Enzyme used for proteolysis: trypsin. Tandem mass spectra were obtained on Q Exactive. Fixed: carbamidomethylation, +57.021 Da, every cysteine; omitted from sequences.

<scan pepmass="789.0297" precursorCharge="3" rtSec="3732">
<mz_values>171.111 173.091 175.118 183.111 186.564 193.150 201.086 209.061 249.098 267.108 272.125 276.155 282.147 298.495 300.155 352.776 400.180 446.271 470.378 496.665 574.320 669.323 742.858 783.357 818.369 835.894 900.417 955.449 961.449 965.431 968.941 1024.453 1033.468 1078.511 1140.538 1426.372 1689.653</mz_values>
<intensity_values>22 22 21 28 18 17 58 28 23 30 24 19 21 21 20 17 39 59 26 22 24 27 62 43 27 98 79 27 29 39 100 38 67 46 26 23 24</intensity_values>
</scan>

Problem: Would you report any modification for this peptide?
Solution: None to report.

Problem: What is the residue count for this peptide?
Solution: The peptide is 20 residues long.

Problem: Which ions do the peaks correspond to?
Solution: y1 at 175.12; y4 at 446.27; y9 at 955.45; y12^2 at 669.32; y13^2 at 742.86; y14^2 at 835.89; y15^2 at 900.42; y16^2 at 968.94; y17^2 at 1033.47; b2 at 201.09; b3 at 300.16; y17-H2O^2 at 1024.45; b3-H2O at 282.15; a2 at 173.09; precursor-NH3^3 at 783.36; int(AV) at 171.11; int(EH-H2O) at 249.10; int(EH) at 267.11

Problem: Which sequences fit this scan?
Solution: EAVEHEWFRPEGYSSDLTGR (0.99)

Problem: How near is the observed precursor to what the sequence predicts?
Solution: Compared with the calculated m/z (789.0330), the error amounts to -4.1 ppm.

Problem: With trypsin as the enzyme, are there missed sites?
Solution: There are none.

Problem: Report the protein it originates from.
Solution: Response regulator, LuxR family (NITMOv2_2539, A0A0K2GED7), residues 135 to 154.